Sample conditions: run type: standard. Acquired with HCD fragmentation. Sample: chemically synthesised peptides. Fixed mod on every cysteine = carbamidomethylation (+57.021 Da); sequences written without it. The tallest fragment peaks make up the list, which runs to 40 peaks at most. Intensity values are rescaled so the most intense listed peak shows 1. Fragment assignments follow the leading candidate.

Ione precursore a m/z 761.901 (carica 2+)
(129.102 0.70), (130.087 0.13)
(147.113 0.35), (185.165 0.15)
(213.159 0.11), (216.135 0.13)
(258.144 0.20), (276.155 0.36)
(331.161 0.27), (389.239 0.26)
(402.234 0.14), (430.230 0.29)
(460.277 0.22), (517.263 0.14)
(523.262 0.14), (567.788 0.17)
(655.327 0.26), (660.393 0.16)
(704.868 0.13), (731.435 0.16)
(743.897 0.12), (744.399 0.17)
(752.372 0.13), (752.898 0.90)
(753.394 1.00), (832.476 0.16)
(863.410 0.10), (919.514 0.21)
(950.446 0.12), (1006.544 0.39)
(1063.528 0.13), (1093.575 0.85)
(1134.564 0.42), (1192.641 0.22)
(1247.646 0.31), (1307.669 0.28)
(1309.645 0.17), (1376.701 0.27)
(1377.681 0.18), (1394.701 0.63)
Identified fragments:
y1-H2O: 129.102
y1-NH3: 130.087
y1: 147.113
b2: 216.135
y2-H2O: 258.144
y2: 276.155
b3: 331.161
y3: 389.239
a4: 402.234
b4: 430.230
y4: 460.277
b5: 517.263
b11-H2O^2+: 523.262
b12^2+: 567.788
y6: 660.393
y7: 731.435
p-H2O^2+: 752.898
p-NH3^2+: 753.394
y8: 832.476
b9: 863.410
y9: 919.514
b10: 950.446
y10: 1006.544
b11: 1063.528
y11: 1093.575
b12: 1134.564
y12: 1192.641
b13: 1247.646
y13: 1307.669
b14: 1376.701
y14-NH3: 1377.681
y14: 1394.701
Possible peptides:
#1 KSDVSSSTASLALEK, 0.99
Chemical formula: C63H111N17O26; Calculated mass: 1521.7886 Da; Matched intensity: 89%; Backbone bonds with an ion: 14 of 14